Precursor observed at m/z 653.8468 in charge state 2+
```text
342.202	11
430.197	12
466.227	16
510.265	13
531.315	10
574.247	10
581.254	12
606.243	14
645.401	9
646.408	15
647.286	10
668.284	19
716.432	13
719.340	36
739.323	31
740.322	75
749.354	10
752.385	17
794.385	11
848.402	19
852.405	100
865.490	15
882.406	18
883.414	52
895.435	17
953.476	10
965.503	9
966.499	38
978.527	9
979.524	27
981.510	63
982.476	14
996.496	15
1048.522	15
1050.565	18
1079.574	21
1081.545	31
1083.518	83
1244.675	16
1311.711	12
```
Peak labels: 466.227 = y4, 581.254 = y5 +D, 668.284 = y6 +S, 739.323 = y7 +A, 852.405 = y8 +I, 342.202 = b3 +EVL
Candidates, best first:
#1 EVLIIASDDGFK - 99%
Chemical formula: C59H95N13O20; Precursor error: -2.0 ppm; Matched intensity: 20%; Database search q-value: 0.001; Cleavage: one end was not made by the enzyme; Order not fixed by the main ion series: E1-L3, D9-K12

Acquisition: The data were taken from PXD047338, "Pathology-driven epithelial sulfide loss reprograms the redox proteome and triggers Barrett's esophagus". The sample analysed here came from Homo sapiens. Conditions of this sample: material: esophageal biopsy. Digested with trypsin. MS used: timsTOF Pro 2.